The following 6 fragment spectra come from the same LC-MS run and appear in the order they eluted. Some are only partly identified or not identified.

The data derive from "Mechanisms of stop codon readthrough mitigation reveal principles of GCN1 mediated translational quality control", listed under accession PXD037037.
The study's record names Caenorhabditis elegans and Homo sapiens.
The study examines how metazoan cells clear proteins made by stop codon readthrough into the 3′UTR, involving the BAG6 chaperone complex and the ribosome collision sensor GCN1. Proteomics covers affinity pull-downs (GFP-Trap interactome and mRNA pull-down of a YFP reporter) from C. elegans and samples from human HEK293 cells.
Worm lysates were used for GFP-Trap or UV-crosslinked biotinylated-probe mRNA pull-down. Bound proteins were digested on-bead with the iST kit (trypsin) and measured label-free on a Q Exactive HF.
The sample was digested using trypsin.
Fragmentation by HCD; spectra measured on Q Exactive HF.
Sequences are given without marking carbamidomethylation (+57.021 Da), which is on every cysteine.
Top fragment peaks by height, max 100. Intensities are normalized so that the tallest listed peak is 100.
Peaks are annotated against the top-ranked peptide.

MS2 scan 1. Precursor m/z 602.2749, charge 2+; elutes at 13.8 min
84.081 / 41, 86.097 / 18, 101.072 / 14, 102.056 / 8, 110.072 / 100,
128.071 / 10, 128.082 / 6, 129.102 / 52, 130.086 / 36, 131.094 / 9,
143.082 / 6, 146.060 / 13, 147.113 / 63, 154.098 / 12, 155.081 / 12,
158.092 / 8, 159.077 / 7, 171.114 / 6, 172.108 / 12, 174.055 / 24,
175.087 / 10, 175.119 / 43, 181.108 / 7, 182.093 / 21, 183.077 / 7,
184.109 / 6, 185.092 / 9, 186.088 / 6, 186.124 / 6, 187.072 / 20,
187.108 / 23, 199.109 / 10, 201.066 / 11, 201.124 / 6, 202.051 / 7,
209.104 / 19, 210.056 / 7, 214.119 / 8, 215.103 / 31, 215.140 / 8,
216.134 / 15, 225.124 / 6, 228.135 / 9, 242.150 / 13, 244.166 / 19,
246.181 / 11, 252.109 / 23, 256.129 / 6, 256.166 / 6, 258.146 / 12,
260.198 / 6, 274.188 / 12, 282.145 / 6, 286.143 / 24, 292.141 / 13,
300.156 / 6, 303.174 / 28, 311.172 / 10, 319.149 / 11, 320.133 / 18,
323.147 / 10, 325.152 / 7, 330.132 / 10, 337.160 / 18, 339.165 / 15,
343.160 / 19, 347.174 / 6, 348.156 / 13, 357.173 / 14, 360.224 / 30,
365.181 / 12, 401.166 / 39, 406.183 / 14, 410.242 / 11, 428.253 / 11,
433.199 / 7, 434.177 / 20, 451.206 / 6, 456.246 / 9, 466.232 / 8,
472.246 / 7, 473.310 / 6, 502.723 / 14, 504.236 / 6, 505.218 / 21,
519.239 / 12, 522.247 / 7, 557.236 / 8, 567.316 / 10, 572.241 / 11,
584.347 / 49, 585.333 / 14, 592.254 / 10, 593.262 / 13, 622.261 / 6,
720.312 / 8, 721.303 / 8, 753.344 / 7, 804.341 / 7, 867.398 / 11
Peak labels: y1 +K at 147.113; y2 +W(+31.99) at 365.181; y3 +T at 466.232; y6 +ASE at 753.344; y7 +N at 867.398; y8 2+ +H at 502.723; b3 +QAH at 337.160; b4 +N at 451.206; b5 +A at 522.247; y1-H2O at 129.102; y1-NH3 at 130.086; y2-H2O at 347.174; y2-NH3 at 348.156; b2-H2O at 182.093; b2-NH3 at 183.077; b3-H2O at 319.149; b3-NH3 at 320.133; b4-H2O at 433.199; b4-NH3 at 434.177; b5-H2O at 504.236; b5-NH3 at 505.218; b6-NH3 at 592.254; b7-H2O at 720.312; b7-NH3 at 721.303; a1 at 101.072; a2 at 172.108; parent-H2O 2+ at 593.262; internal-AHN at 323.147; imm. K-NH3 at 84.081; imm. E at 102.056; imm. H at 110.072
Sequences that fit:
1. QAHNASETW(+31.99)K (0.90)
Mass error: +3.0 ppm | Organism: Caenorhabditis elegans

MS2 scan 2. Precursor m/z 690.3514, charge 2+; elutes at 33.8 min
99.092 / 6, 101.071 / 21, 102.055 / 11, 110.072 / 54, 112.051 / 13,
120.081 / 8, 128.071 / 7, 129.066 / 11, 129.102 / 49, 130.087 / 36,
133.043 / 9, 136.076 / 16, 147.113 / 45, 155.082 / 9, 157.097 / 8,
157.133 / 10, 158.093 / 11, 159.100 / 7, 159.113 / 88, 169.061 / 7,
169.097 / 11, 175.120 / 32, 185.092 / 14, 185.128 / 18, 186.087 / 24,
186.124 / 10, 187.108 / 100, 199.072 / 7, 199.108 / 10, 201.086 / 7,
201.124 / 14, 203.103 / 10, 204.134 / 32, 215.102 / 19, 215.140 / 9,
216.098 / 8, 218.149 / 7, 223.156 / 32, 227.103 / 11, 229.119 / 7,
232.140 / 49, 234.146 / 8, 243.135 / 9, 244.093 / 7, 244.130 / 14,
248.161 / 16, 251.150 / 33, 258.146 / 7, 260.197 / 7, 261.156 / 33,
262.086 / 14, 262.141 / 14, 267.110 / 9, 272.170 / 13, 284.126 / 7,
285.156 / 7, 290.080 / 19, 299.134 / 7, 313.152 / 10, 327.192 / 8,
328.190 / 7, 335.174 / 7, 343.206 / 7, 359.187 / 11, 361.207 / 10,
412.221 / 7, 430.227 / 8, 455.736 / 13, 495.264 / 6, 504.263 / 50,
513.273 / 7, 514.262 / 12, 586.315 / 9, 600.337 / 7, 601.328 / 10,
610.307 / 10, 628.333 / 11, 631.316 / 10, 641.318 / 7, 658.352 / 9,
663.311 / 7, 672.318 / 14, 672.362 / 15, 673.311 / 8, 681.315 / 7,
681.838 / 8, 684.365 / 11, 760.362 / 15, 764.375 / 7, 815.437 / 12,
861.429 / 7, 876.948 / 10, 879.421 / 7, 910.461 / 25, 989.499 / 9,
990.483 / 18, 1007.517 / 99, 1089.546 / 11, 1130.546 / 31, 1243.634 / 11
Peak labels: y1 +K at 147.113; y2 +T at 248.161; y4 +HE at 514.262; y6 +GL at 684.365; y8 +PE at 910.461; y8 2+ at 455.736; y9 +P at 1007.517; y9 2+ at 504.263; b2 +SV at 187.108; b3 +G at 244.130; y1-H2O at 129.102; y1-NH3 at 130.087; y9-H2O at 989.499; y9-NH3 at 990.483; b2-H2O at 169.097; a2 at 159.113; internal-PEG at 284.126; internal-VGQ at 285.156; internal-PPEGLH at 631.316; internal-PEGLHE at 663.311; imm. Q at 101.071; imm. E at 102.055; imm. H at 110.072
Sequences that fit:
1. SVGQPPEGLHETK isolated at M+1 (0.90)
Organism: Caenorhabditis elegans

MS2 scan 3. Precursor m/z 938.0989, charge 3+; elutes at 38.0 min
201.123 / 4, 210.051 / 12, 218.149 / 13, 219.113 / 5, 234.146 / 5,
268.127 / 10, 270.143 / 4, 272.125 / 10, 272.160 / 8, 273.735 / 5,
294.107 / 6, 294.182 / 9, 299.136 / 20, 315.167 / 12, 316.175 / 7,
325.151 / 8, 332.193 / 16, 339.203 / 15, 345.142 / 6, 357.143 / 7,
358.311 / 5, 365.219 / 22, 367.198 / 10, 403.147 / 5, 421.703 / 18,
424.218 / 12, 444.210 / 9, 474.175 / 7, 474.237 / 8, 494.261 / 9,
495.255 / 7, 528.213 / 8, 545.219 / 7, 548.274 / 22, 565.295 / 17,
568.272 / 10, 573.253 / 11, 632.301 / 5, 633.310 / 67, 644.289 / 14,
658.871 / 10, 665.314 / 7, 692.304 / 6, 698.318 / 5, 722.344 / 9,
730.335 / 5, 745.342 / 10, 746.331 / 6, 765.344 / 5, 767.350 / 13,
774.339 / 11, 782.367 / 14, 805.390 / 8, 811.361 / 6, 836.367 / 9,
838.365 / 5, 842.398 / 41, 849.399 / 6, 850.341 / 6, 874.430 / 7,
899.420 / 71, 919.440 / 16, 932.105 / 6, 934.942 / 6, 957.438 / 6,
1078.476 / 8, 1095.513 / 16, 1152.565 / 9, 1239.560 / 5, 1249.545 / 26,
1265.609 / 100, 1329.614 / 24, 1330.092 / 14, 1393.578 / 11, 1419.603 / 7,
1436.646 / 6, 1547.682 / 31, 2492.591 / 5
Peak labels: y4 at 474.237; y6 +GT at 632.301; y7 +P(+15.99) at 745.342; y8 +P at 842.398; y8 2+ at 421.703; y9 +G at 899.420; y11 2+ +PV at 548.274; y12 +G at 1152.565; y13 +P(+15.99) at 1265.609; y13 2+ at 633.310; y16 2+ +P(+15.99)GQ at 782.367; y28 2+ at 1329.614; b3 +GPP(+15.99) at 268.127; b4 +G at 325.151; b8 at 722.344; b12 at 1078.476; b14 +GN at 1249.545; b16 +P(+15.99)G at 1419.603; b17 +Q at 1547.682; b17 2+ at 774.339; b21 2+ at 957.438; y12-NH3 2+ at 568.272; b17-H2O 2+ at 765.344; parent-H2O 3+ at 932.105; internal-P(+15.99)GT at 272.125; internal-P(+15.99)GQ at 299.136; internal-P(+15.99)GAD at 357.143; internal-P(+15.99)GPV at 367.198; internal-P(+15.99)GPVG at 424.218
Sequences that fit:
1. GPP(+15.99)GPDGKP(+15.99)GADGNP(+15.99)GQP(+15.99)GPVGPP(+15.99)GTP(+15.99)GER (0.70)

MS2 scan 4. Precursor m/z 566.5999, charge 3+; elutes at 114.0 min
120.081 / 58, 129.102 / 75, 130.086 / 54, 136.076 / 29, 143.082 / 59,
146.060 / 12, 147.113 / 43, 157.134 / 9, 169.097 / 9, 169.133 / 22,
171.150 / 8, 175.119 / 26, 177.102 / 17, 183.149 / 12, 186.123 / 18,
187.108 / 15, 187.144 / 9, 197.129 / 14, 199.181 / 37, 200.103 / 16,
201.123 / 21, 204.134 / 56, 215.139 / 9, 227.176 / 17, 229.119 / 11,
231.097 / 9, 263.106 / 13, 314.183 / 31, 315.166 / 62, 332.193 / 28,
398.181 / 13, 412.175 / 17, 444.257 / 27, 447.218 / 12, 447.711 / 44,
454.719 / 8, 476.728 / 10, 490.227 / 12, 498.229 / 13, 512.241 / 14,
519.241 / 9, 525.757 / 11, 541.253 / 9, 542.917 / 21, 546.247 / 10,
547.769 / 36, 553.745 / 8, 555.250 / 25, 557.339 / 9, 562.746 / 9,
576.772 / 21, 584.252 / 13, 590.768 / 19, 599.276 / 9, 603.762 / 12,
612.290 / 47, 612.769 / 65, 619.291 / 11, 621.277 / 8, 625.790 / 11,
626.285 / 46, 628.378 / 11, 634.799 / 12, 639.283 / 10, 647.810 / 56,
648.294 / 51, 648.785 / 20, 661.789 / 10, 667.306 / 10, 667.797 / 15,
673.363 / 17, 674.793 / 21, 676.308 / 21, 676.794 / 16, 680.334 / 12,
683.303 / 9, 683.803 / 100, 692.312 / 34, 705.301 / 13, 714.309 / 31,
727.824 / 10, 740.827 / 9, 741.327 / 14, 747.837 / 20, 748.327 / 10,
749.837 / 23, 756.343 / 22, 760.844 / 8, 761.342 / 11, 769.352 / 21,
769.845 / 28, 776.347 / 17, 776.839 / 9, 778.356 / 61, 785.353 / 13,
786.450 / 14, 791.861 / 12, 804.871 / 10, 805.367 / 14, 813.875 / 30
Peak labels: y1 +K at 147.113; y2 +G at 204.134; y3 +Q at 332.193; y4 +D at 447.218; y10 2+ at 562.746; y11 2+ +L at 619.291; y12 2+ +N at 676.308; y14 2+ +GF at 778.356; y14 3+ at 519.241; y15 2+ +A at 813.875; y15 3+ at 542.917; b2 +AA at 143.082; b3 +G at 200.103; y1-H2O at 129.102; y1-NH3 at 130.086; y2-H2O at 186.123; y2-NH3 at 187.108; y3-H2O at 314.183; y3-NH3 at 315.166; y10-H2O 2+ at 553.745; y12-H2O 2+ at 667.306; y12-NH3 2+ at 667.797; y13-NH3 2+ at 741.327; y14-H2O 2+ at 769.352; y14-NH3 2+ at 769.845; y15-H2O 2+ at 804.871; y15-NH3 2+ at 805.367; imm. F at 120.081
Sequences that fit:
1. AAGFNLPNVTVEDQGK and a calcium ion in place of two protons (+37.947 Da), position not fixed by the fragments (0.90)
Organism: Caenorhabditis elegans

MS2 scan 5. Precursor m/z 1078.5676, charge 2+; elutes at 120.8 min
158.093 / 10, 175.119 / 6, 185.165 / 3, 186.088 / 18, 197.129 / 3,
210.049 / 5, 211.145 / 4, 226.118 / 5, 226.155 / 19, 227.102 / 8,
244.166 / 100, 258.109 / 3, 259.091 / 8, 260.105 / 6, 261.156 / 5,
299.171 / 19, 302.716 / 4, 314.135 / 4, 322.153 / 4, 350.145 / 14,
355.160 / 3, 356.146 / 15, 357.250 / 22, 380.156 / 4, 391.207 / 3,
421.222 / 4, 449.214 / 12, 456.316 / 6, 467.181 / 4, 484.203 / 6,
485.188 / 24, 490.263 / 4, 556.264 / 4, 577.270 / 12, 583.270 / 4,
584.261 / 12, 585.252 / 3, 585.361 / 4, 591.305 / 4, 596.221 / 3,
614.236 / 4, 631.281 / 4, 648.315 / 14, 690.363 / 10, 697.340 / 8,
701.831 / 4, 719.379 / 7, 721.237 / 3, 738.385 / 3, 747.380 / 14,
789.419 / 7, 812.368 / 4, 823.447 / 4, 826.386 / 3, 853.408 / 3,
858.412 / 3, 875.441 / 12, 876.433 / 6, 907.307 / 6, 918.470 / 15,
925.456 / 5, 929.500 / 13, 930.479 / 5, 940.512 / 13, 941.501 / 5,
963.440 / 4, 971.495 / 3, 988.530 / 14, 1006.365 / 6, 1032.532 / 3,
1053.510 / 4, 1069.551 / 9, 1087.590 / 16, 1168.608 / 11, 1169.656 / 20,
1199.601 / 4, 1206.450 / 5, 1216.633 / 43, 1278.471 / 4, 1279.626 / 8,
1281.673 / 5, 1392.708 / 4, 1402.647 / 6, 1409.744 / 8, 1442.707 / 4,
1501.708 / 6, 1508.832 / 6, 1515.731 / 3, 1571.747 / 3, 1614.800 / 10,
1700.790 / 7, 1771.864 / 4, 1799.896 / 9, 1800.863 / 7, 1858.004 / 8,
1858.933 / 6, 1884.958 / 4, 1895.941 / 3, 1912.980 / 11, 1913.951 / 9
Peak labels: y2 +PK at 244.166; y3 +L at 357.250; y4 +V at 456.316; y5 +E at 585.361; y8 +PQ(+0.98)E at 940.512; y9 +E at 1069.551; y10 +V at 1168.608; y11 +I at 1281.673; y12 +Q at 1409.744; y13 +V at 1508.832; y14 2+ +H at 823.447; y16 2+ +PD at 929.500; b2 +NA at 186.088; b3 +L at 299.171; b6 +PDH at 648.315; b7 +V at 747.380; b8 +Q at 875.441; b9 +I at 988.530; b10 +V at 1087.590; b11 +E at 1216.633; b13 +PQ(+0.98) at 1442.707; b14 +E at 1571.747; b15 +E at 1700.790; b16 +V at 1799.896; b17 +L at 1912.980; y2-H2O at 226.155; y12-NH3 at 1392.708; b6-NH3 at 631.281; b8-NH3 at 858.412; b9-NH3 at 971.495; b11-NH3 at 1199.601; b17-NH3 at 1895.941; a2 at 158.093; a7 at 719.379; internal-LP at 211.145; internal-EP at 227.102; internal-Q(+0.98)E at 259.091; internal-PDH at 350.145; internal-EPQ(+0.98) at 356.146; internal-PDHV at 449.214; internal-EPQ(+0.98)E at 485.188; internal-PDHVQ at 577.270; internal-PQ(+0.98)EEVL at 697.340
Sequences that fit:
1. NALPDHVQIVEPQ(+0.98)EEVLPK (0.95)
Mass error: +2.1 ppm | Organism: Caenorhabditis elegans

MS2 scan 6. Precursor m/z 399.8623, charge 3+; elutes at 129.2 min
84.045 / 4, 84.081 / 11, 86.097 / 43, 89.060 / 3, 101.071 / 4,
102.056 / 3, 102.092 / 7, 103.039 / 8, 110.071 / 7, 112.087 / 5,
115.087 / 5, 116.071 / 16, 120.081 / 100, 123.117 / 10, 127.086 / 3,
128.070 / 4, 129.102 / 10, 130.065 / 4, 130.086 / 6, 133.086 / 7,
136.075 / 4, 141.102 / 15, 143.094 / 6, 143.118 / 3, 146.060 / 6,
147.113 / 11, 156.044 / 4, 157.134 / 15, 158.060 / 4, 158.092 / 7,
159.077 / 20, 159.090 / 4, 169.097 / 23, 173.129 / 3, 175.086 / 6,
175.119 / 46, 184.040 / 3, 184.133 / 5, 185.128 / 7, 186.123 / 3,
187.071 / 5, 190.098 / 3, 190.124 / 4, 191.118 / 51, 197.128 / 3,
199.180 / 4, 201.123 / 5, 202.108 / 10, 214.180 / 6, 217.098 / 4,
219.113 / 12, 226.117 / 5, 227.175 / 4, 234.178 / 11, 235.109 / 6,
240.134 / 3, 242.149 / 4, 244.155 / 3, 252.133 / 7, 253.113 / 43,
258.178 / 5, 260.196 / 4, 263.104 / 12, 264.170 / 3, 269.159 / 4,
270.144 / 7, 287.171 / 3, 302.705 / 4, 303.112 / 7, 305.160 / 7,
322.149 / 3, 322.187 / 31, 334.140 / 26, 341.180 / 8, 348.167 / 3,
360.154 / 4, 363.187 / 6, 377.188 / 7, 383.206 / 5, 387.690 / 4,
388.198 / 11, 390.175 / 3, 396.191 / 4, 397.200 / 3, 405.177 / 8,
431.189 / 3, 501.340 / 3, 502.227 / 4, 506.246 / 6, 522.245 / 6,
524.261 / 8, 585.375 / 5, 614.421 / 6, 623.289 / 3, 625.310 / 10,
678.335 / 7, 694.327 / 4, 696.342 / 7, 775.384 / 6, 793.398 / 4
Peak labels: y1 +R at 175.119; y2 +F at 322.187; y3 +W(+15.99) at 524.261; y4 +T at 625.310; y5 +A at 696.342; y6 +P at 793.398; y6 2+ at 397.200; b2 +AF at 219.113; b3 +D at 334.140; b4 +A at 405.177; b5 +P at 502.227; y1-NH3 at 158.092; y2-NH3 at 305.160; y5-H2O at 678.335; y6-H2O at 775.384; y6-H2O 2+ at 388.198; a2 at 191.118; internal-APA at 240.134; internal-PAT-H2O at 252.133; internal-PAT at 270.144; internal-APAT at 341.180; internal-FDAP at 431.189; imm. R-NH3 at 112.087; imm. F at 120.081; imm. W at 159.090
Sequences that fit:
1. AFDAPATW(+15.99)FR (0.90)
Mass error: +3.0 ppm | Organism: Caenorhabditis elegans